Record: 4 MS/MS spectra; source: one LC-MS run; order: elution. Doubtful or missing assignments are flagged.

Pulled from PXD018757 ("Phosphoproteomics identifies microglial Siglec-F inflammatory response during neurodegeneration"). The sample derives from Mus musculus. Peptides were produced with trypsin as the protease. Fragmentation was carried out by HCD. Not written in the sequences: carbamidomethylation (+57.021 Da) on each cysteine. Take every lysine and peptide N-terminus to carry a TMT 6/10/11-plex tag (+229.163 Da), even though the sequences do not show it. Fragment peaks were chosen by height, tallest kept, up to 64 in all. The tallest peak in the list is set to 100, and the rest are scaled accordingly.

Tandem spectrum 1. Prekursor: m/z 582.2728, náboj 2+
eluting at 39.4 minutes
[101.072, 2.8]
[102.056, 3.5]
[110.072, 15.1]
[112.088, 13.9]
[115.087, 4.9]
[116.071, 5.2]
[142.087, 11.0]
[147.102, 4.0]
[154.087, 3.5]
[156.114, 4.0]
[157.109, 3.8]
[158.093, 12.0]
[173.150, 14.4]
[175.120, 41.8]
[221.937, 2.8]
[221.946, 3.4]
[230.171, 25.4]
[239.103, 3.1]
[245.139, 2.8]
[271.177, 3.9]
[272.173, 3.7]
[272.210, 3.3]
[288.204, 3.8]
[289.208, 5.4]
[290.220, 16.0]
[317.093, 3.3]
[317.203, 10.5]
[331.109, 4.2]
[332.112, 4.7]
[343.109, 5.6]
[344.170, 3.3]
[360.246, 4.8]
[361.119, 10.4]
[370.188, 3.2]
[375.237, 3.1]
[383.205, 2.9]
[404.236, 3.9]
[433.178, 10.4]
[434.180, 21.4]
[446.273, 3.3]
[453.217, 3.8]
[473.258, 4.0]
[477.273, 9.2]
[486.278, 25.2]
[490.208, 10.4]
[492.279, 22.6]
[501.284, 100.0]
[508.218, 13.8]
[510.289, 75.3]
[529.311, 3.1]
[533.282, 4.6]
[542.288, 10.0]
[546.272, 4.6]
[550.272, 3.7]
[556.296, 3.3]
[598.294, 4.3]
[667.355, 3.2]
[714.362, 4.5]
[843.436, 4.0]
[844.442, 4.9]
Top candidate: SSS(+79.97)M(+15.99)ASLR - 95% or SS(+79.97)SM(+15.99)ASLR - 5%
The site of the modification is ambiguous.
Error: +4.7 ppm; Intensity explained: 23%; Measured neutral mass: 1162.531 Da
Annotation for the leading candidate:
[101.072, 2.8] <unknown>
[102.056, 3.5] <unknown>
[110.072, 15.1] <unknown>
[112.088, 13.9] <immonium R-NH3>
[115.087, 4.9] <unknown>
[116.071, 5.2] <unknown>
[142.087, 11.0] <unknown>
[147.102, 4.0] <unknown>
[154.087, 3.5] <unknown>
[156.114, 4.0] <unknown>
[157.109, 3.8] <y1-H2O>
[158.093, 12.0] <y1-NH3>
[173.150, 14.4] <unknown>
[175.120, 41.8] <y1>
[221.937, 2.8] <unknown>
[221.946, 3.4] <unknown>
[230.171, 25.4] <tag ion>
[239.103, 3.1] <unknown>
[245.139, 2.8] <unknown>
[271.177, 3.9] <y2-NH3>
[272.173, 3.7] <unknown>
[272.210, 3.3] <unknown>
[288.204, 3.8] <y2>
[289.208, 5.4] <a1>
[290.220, 16.0] <unknown>
[317.093, 3.3] <unknown>
[317.203, 10.5] <b1>
[331.109, 4.2] <unknown>
[332.112, 4.7] <unknown>
[343.109, 5.6] <unknown>
[344.170, 3.3] <unknown>
[360.246, 4.8] <unknown>
[361.119, 10.4] <unknown>
[370.188, 3.2] <unknown>
[375.237, 3.1] <y3>
[383.205, 2.9] <unknown>
[404.236, 3.9] <b2>
[433.178, 10.4] <unknown>
[434.180, 21.4] <unknown>
[446.273, 3.3] <y4>
[453.217, 3.8] <unknown>
[473.258, 4.0] <b3-H3PO4>
[477.273, 9.2] <unknown>
[486.278, 25.2] <unknown>
[490.208, 10.4] <unknown>
[492.279, 22.6] <unknown>
[501.284, 100.0] <unknown>
[508.218, 13.8] <unknown>
[510.289, 75.3] <unknown>
[529.311, 3.1] <y5-CH4SO>
[533.282, 4.6] <parent-H3PO4++>
[542.288, 10.0] <unknown>
[546.272, 4.6] <unknown>
[550.272, 3.7] <parent-CH4SO++>
[556.296, 3.3] <unknown>
[598.294, 4.3] <unknown>
[667.355, 3.2] <unknown>
[714.362, 4.5] <unknown>
[843.436, 4.0] <unknown>
[844.442, 4.9] <unknown>

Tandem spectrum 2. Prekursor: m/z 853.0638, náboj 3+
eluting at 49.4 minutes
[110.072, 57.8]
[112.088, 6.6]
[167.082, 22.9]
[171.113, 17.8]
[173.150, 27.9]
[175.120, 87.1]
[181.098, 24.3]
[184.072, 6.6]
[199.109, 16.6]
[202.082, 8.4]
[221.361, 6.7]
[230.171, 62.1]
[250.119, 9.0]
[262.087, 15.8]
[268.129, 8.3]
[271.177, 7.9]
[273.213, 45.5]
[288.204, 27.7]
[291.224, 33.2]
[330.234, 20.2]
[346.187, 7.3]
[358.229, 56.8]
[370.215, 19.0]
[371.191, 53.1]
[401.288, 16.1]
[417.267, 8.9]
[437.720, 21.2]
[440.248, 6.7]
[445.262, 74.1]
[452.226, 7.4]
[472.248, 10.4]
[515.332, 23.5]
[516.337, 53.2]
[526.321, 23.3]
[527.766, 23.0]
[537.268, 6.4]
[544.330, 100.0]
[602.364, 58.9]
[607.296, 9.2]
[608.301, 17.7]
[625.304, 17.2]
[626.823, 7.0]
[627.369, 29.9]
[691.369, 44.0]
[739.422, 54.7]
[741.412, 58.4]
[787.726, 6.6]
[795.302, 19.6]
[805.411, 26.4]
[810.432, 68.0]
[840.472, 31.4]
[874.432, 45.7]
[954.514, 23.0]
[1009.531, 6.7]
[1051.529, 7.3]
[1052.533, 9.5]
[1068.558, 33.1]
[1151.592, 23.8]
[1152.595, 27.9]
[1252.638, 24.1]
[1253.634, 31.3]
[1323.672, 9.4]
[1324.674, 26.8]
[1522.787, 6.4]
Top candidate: QSVM(+15.99)NS(+79.97)PTATM(+15.99)NNTHSNILR - 99%
Error: +1.2 ppm; Intensity explained: 77%; Measured neutral mass: 2556.170 Da
Annotation:
[110.072, 57.8] <immonium H>
[112.088, 6.6] <immonium R-NH3>
[167.082, 22.9] <unknown>
[171.113, 17.8] <internal PT-CO>
[173.150, 27.9] <unknown>
[175.120, 87.1] <y1>
[181.098, 24.3] <internal PT-H2O>
[184.072, 6.6] <internal SN-H2O>
[199.109, 16.6] <internal PT>
[202.082, 8.4] <internal SN>
[221.361, 6.7] <unknown>
[230.171, 62.1] <tag ion>
[250.119, 9.0] <unknown>
[262.087, 15.8] <internal M(+15.99)N>
[268.129, 8.3] <unknown>
[271.177, 7.9] <y2-NH3>
[273.213, 45.5] <unknown>
[288.204, 27.7] <y2>
[291.224, 33.2] <unknown>
[330.234, 20.2] <a1>
[346.187, 7.3] <unknown>
[358.229, 56.8] <b1>
[370.215, 19.0] <y6++>
[371.191, 53.1] <internal PTAT>
[401.288, 16.1] <y3>
[417.267, 8.9] <a2>
[437.720, 21.2] <unknown>
[440.248, 6.7] <unknown>
[445.262, 74.1] <b2>
[452.226, 7.4] <internal HSNI>
[472.248, 10.4] <unknown>
[515.332, 23.5] <y4>
[516.337, 53.2] <a3>
[526.321, 23.3] <b3-H2O>
[527.766, 23.0] <unknown>
[537.268, 6.4] <unknown>
[544.330, 100.0] <b3>
[602.364, 58.9] <y5>
[607.296, 9.2] <unknown>
[608.301, 17.7] <y10++>
[625.304, 17.2] <unknown>
[626.823, 7.0] <unknown>
[627.369, 29.9] <b4-CH4SO>
[691.369, 44.0] <b4>
[739.422, 54.7] <y6>
[741.412, 58.4] <b5-CH4SO>
[787.726, 6.6] <unknown>
[795.302, 19.6] <unknown>
[805.411, 26.4] <b5>
[810.432, 68.0] <unknown>
[840.472, 31.4] <y7>
[874.432, 45.7] <b6-H3PO4>
[954.514, 23.0] <y8>
[1009.531, 6.7] <unknown>
[1051.529, 7.3] <y9-NH3>
[1052.533, 9.5] <y9-NH3 isotope>
[1068.558, 33.1] <y9>
[1151.592, 23.8] <y10-CH4SO>
[1152.595, 27.9] <y10-CH4SO isotope>
[1252.638, 24.1] <y11-CH4SO>
[1253.634, 31.3] <y11-CH4SO isotope>
[1323.672, 9.4] <unknown>
[1324.674, 26.8] <unknown>
[1522.787, 6.4] <unknown>

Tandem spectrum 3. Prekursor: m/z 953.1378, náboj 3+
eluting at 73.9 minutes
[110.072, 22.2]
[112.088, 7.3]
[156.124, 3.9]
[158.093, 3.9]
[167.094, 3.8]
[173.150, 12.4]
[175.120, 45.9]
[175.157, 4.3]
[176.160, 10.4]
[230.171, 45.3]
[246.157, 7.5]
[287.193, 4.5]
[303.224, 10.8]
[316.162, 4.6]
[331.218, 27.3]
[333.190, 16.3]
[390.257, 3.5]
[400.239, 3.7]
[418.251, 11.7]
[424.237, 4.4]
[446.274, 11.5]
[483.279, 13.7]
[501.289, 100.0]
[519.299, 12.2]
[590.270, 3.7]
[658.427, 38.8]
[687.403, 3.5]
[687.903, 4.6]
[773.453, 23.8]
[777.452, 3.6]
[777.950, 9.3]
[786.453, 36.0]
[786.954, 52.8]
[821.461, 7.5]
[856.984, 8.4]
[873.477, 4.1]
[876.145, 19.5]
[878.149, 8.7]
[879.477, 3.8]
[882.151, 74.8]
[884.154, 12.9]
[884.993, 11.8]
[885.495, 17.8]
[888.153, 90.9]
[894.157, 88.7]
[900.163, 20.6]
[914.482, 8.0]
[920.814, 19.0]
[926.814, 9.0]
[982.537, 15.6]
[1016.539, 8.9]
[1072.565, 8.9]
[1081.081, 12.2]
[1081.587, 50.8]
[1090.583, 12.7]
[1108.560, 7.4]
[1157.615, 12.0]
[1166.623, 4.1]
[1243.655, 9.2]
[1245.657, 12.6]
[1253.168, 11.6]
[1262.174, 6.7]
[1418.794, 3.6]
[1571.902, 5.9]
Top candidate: TSTPT(+79.97)GHGAS(+79.97)PTKQDDLVISAR - 50% or TST(+79.97)PTGHGAS(+79.97)PTKQDDLVISAR - 40%
The site of the modification is ambiguous.
Measured neutral mass: 2856.392 Da
Annotation for the leading candidate:
[110.072, 22.2] <immonium H>
[112.088, 7.3] <immonium R-NH3>
[156.124, 3.9] <unknown>
[158.093, 3.9] <y1-NH3>
[167.094, 3.8] <unknown>
[173.150, 12.4] <unknown>
[175.120, 45.9] <y1>
[175.157, 4.3] <unknown>
[176.160, 10.4] <unknown>
[230.171, 45.3] <tag ion>
[246.157, 7.5] <y2>
[287.193, 4.5] <unknown>
[303.224, 10.8] <a1>
[316.162, 4.6] <y3-NH3>
[331.218, 27.3] <b1>
[333.190, 16.3] <y3>
[390.257, 3.5] <a2>
[400.239, 3.7] <b2-H2O>
[418.251, 11.7] <b2>
[424.237, 4.4] <unknown>
[446.274, 11.5] <y4>
[483.279, 13.7] <unknown>
[501.289, 100.0] <b3-H2O>
[519.299, 12.2] <b3>
[590.270, 3.7] <unknown>
[658.427, 38.8] <y6>
[687.403, 3.5] <y10++>
[687.903, 4.6] <y10++ isotope>
[773.453, 23.8] <y7>
[777.452, 3.6] <y12-H2O++>
[777.950, 9.3] <unknown>
[786.453, 36.0] <y12++>
[786.954, 52.8] <y12++ isotope>
[821.461, 7.5] <unknown>
[856.984, 8.4] <unknown>
[873.477, 4.1] <unknown>
[876.145, 19.5] <unknown>
[878.149, 8.7] <unknown>
[879.477, 3.8] <unknown>
[882.151, 74.8] <unknown>
[884.154, 12.9] <unknown>
[884.993, 11.8] <y15-H3PO4++>
[885.495, 17.8] <y15-H3PO4++ isotope>
[888.153, 90.9] <unknown>
[894.157, 88.7] <unknown>
[900.163, 20.6] <unknown>
[914.482, 8.0] <internal PTKQDD>
[920.814, 19.0] <unknown>
[926.814, 9.0] <unknown>
[982.537, 15.6] <unknown>
[1016.539, 8.9] <y9>
[1072.565, 8.9] <unknown>
[1081.081, 12.2] <unknown>
[1081.587, 50.8] <unknown>
[1090.583, 12.7] <unknown>
[1108.560, 7.4] <unknown>
[1157.615, 12.0] <unknown>
[1166.623, 4.1] <unknown>
[1243.655, 9.2] <unknown>
[1245.657, 12.6] <unknown>
[1253.168, 11.6] <unknown>
[1262.174, 6.7] <unknown>
[1418.794, 3.6] <unknown>
[1571.902, 5.9] <y12>

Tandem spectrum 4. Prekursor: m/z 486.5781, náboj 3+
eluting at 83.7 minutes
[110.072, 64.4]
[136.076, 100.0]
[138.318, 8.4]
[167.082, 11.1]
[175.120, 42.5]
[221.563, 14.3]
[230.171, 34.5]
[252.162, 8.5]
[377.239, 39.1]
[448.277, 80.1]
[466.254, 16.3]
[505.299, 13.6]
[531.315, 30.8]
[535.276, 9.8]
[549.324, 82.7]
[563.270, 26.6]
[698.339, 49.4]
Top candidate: FATLYS(+79.97)PGHR - 99%
Error: +3.9 ppm; Intensity explained: 87%; Measured neutral mass: 1456.712 Da
Annotation:
[110.072, 64.4] <immonium H>
[136.076, 100.0] <immonium Y>
[138.318, 8.4] <unknown>
[167.082, 11.1] <unknown>
[175.120, 42.5] <y1>
[221.563, 14.3] <unknown>
[230.171, 34.5] <tag ion>
[252.162, 8.5] <unknown>
[377.239, 39.1] <b1>
[448.277, 80.1] <b2>
[466.254, 16.3] <y4>
[505.299, 13.6] <unknown>
[531.315, 30.8] <b3-H2O>
[535.276, 9.8] <y5-H3PO4>
[549.324, 82.7] <b3>
[563.270, 26.6] <unknown>
[698.339, 49.4] <y6-H3PO4>